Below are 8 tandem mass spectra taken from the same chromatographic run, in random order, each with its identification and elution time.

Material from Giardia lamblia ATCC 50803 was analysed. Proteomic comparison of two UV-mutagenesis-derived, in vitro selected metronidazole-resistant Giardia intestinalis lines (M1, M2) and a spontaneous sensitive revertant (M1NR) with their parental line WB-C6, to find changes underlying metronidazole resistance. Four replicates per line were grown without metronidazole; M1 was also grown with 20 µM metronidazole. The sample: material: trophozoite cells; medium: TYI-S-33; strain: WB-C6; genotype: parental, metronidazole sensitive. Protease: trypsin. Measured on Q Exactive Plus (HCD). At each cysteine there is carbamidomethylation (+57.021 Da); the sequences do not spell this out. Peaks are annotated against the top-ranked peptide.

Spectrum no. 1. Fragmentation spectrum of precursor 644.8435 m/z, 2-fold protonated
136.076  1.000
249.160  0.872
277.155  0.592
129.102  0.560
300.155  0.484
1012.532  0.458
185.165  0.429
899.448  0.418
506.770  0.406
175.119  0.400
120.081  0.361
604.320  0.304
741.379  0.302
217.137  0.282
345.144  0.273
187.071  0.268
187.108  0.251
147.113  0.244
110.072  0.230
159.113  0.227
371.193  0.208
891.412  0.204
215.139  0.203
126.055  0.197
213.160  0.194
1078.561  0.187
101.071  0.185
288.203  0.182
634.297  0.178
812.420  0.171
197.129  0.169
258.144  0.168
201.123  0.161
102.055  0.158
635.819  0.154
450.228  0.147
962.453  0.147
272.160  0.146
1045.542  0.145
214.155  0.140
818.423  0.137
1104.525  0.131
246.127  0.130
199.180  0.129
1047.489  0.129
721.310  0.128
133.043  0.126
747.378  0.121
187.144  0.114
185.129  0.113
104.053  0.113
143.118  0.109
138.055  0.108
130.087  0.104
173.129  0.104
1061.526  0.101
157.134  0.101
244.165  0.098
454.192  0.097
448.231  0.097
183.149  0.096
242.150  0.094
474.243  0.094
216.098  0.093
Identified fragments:
175.12	y1
448.23	y3
604.32	y5
741.38	y6
371.19	y6(2+)
812.42	y7
899.45	y8
450.23	y8(2+)
1012.53	y9
506.77	y9(2+)
277.16	b2
249.16	a2
272.16	internal-LSA
110.07	Imm-H
136.08	Imm-Y
Candidate peptides:
1. YILSAHGVSWR (99%)
Recorded at 60.1 min

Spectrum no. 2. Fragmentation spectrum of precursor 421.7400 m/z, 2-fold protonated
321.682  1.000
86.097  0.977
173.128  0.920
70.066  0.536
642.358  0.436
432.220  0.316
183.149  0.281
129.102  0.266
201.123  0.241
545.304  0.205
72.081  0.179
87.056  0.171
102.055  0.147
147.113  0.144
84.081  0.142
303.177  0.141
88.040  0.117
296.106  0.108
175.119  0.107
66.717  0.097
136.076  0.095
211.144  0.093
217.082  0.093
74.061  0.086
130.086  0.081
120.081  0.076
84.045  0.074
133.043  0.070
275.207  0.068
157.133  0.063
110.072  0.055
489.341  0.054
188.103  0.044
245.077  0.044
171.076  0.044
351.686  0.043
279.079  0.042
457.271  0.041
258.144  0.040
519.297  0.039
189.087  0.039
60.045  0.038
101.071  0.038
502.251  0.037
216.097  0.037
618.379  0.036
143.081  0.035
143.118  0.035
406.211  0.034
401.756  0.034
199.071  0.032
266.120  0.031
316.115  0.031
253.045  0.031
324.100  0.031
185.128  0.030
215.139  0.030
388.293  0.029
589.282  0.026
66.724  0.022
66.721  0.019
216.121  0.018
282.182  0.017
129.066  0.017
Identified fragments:
175.12	y1
303.18	y2
432.22	y3
545.30	y4
642.36	y5
321.68	y5(2+)
201.12	b2
60.05	a1
173.13	a2
183.15	internal-LP-CO
211.14	internal-LP
70.07	Imm-P
84.05	Imm-E-H2O
86.10	Imm-L/I
101.07	Imm-Q
102.06	Imm-E
Candidate peptides:
1. SLPIEQR (99%)
Recorded at 29.7 min

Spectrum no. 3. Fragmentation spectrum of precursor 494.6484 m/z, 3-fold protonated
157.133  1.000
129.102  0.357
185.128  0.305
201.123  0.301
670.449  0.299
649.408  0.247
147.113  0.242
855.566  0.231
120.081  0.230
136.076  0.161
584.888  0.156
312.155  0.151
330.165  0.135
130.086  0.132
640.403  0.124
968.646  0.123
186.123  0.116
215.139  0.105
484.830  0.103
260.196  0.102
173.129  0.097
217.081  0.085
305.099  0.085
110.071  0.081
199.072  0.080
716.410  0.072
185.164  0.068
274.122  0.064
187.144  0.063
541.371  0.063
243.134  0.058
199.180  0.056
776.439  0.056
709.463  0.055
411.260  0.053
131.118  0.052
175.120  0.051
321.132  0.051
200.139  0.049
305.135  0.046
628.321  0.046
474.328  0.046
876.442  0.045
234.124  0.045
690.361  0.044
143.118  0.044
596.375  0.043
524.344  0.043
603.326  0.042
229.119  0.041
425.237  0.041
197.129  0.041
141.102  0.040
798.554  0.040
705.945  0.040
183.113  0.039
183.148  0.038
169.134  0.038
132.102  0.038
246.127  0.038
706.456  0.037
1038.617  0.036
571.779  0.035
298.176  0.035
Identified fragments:
147.11	y1
260.20	y2
187.14	y3(2+)
474.33	y4
670.45	y6
855.57	y8
968.65	y9
484.83	y9(2+)
541.37	y10(2+)
584.89	y11(2+)
649.41	y12(2+)
705.95	y13(2+)
185.13	b2
129.10	y1-H2O
130.09	y1-NH3
640.40	y12-H2O(2+)
157.13	a2
169.13	internal-PV-CO
173.13	internal-SL-CO
183.11	internal-SL-H2O
186.12	internal-GK
197.13	internal-PV
199.07	internal-ES-H2O
201.12	internal-SL
215.14	internal-TL
217.08	internal-ES
243.13	internal-LE
298.18	internal-PVT
312.16	internal-LES-H2O
330.17	internal-LES
411.26	internal-PVTL
524.34	internal-PVTLL
Candidate peptides:
1. ALESLLGKPVTLLK (99%)
Recorded at 78.3 min

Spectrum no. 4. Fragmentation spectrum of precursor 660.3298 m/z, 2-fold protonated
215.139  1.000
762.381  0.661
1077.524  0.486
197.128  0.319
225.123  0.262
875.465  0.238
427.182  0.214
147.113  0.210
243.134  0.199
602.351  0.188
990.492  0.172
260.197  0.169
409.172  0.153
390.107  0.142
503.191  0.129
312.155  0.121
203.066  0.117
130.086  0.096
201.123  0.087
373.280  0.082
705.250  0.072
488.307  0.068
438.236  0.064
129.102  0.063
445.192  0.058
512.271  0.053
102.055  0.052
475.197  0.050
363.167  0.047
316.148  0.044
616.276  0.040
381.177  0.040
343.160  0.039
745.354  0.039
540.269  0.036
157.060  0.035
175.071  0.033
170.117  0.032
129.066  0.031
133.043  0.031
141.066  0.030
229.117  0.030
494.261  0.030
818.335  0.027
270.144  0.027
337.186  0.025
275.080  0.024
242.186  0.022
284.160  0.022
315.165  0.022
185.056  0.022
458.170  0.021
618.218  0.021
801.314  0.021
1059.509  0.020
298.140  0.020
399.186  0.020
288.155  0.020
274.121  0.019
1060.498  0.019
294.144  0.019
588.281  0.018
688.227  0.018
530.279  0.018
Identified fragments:
147.11	y1
260.20	y2
373.28	y3
488.31	y4
602.35	y5
762.38	y6
875.47	y7
438.24	y7(2+)
990.49	y8
1077.52	y9
243.13	b2
445.19	b4
129.10	y1-H2O
130.09	y1-NH3
242.19	y2-H2O
745.35	y6-NH3
1059.51	y9-H2O
1060.50	y9-NH3
225.12	b2-H2O
312.16	b3-H2O
427.18	b4-H2O
540.27	b5-H2O
102.06	a1
215.14	a2
175.07	internal-SD-CO
185.06	internal-SD-H2O
201.12	internal-LS
203.07	internal-SD
229.12	internal-DI
274.12	internal-IC
275.08	internal-CN
298.14	internal-LSD-H2O
316.15	internal-LSD
343.16	internal-NDI
390.11	internal-CND
503.19	internal-DICN
133.04	Imm-C(cam)
Candidate peptides:
1. ELSDICNDILK (99%)
Recorded at 73.5 min

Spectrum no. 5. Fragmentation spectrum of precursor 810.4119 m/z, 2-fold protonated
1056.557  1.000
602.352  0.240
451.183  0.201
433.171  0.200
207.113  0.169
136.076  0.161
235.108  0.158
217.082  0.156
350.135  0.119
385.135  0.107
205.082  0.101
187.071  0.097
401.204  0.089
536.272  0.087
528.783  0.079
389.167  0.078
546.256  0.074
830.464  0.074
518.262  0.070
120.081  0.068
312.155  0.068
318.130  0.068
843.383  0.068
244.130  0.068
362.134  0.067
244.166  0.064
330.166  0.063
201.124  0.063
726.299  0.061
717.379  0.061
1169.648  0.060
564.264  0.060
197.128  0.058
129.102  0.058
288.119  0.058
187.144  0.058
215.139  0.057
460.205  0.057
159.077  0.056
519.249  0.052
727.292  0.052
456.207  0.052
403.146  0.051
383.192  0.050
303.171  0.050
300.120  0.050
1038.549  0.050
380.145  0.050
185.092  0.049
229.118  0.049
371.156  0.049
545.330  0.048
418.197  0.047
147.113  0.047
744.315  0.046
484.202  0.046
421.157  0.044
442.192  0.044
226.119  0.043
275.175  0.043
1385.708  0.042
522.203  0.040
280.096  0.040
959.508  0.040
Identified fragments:
147.11	y1
545.33	y5
602.35	y6
717.38	y7
830.46	y8
959.51	y9
1056.56	y10
528.78	y10(2+)
1169.65	y11
1385.71	y13
235.11	b2
350.14	b3
451.18	b4
564.26	b5
129.10	y1-H2O
1038.55	y10-H2O
433.17	b4-H2O
546.26	b5-H2O
207.11	a2
536.27	a5
185.09	internal-PS
187.14	internal-TL-CO
197.13	internal-TL-H2O
201.12	internal-SL
215.14	internal-TL
217.08	internal-DT
229.12	internal-LD
312.16	internal-DTL-H2O
330.17	internal-DTL
362.13	internal-YDT-H2O
380.15	internal-YDT
383.19	internal-LDGP
136.08	Imm-Y
Candidate peptides:
1. AYDTLPELDGPSLTK (99%)
Recorded at 76.1 min

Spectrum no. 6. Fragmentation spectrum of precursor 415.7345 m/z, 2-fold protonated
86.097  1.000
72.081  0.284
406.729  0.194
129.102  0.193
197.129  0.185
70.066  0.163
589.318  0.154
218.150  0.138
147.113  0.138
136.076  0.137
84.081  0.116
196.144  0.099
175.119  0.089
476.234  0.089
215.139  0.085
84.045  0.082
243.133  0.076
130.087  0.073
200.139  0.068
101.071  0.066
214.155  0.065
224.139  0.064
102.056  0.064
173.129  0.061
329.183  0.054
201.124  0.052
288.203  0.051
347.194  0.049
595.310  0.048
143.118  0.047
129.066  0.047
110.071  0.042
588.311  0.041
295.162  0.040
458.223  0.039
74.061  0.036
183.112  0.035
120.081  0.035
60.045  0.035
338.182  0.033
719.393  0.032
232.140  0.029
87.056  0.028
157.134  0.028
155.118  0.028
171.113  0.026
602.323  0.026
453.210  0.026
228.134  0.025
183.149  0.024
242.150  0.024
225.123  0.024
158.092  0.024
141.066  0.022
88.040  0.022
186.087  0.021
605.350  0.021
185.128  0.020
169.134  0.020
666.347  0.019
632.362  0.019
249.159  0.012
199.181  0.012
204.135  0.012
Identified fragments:
147.11	y1
218.15	y2
347.19	y3
476.23	y4
589.32	y5
295.16	y5(2+)
242.15	b2
129.10	y1-H2O
130.09	y1-NH3
200.14	y2-H2O
201.12	y2-NH3
329.18	y3-H2O
458.22	y4-H2O
224.14	b2-H2O
225.12	b2-NH3
595.31	b5-H2O
666.35	b6-H2O
101.07	a1
214.16	a2
406.73	precursor-H2O(2+)
215.14	internal-LE-CO
243.13	internal-LE
84.05	Imm-E-H2O
84.08	Imm-K-NH3
86.10	Imm-L/I
102.06	Imm-E
Candidate peptides:
1. QILEEAK (99%)
Recorded at 22.0 min

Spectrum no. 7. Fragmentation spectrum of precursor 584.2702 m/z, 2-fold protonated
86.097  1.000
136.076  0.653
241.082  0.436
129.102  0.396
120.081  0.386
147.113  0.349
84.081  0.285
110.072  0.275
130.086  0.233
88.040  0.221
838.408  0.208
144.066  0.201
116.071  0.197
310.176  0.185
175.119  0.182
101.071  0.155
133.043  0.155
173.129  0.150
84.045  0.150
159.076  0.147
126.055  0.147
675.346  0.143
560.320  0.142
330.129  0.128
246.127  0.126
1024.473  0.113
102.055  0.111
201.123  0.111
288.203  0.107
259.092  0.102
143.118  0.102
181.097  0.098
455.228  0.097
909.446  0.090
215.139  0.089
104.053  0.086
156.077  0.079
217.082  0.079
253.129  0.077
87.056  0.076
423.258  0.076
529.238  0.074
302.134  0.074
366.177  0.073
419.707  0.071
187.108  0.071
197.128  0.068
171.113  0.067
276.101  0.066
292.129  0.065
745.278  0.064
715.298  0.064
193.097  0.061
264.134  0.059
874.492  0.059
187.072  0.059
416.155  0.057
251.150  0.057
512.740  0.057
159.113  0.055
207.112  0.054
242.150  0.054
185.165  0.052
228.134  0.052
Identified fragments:
147.11	y1
310.18	y2
423.26	y3
560.32	y4
675.35	y5
838.41	y6
419.71	y6(2+)
909.45	y7
455.23	y7(2+)
1024.47	y8
512.74	y8(2+)
144.07	b1
259.09	b2
330.13	b3
745.28	b6
129.10	y1-H2O
130.09	y1-NH3
241.08	b2-H2O
116.07	a1
302.13	a3
159.08	internal-DA-CO
187.07	internal-DA
251.15	internal-HL
366.18	internal-DHL
416.16	internal-YDH
529.24	internal-YDHL
84.08	Imm-K-NH3
86.10	Imm-L/I
88.04	Imm-D
110.07	Imm-H
136.08	Imm-Y
Candidate peptides:
1. (+42.01)-TDAYDHLYK (99%)
Recorded at 54.8 min

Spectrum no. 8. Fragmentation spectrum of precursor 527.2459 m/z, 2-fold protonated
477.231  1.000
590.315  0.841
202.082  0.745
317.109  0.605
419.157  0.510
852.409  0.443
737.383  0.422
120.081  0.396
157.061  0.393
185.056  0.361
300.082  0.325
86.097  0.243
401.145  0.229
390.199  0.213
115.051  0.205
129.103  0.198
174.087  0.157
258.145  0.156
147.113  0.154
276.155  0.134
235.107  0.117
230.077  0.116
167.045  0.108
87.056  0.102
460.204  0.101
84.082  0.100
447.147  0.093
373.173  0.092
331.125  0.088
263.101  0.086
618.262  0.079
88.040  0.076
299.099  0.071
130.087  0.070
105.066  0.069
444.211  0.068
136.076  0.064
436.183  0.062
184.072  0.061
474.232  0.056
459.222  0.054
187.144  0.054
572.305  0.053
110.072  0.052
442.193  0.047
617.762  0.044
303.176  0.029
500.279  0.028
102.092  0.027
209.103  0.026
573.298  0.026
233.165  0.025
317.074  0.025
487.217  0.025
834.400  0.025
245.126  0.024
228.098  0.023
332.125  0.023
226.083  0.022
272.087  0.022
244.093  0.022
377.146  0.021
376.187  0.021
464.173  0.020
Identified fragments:
147.11	y1
276.16	y2
390.20	y3
477.23	y4
590.32	y5
737.38	y6
852.41	y7
202.08	b2
317.11	b3
464.17	b4
129.10	y1-H2O
130.09	y1-NH3
258.15	y2-H2O
373.17	y3-NH3
459.22	y4-H2O
460.20	y4-NH3
572.31	y5-H2O
834.40	y7-H2O
184.07	b2-H2O
185.06	b2-NH3
299.10	b3-H2O
300.08	b3-NH3
447.15	b4-NH3
174.09	a2
436.18	a4
226.08	internal-NE-H2O
230.08	internal-ND
235.11	internal-DF-CO
244.09	internal-NE
263.10	internal-DF
331.13	internal-SNE
376.19	internal-DFL
377.15	internal-NDF
444.21	internal-LSNE
84.08	Imm-K-NH3
86.10	Imm-L/I
87.06	Imm-N
88.04	Imm-D
120.08	Imm-F
Candidate peptides:
1. SNDFLSNEK (99%)
Recorded at 34.4 min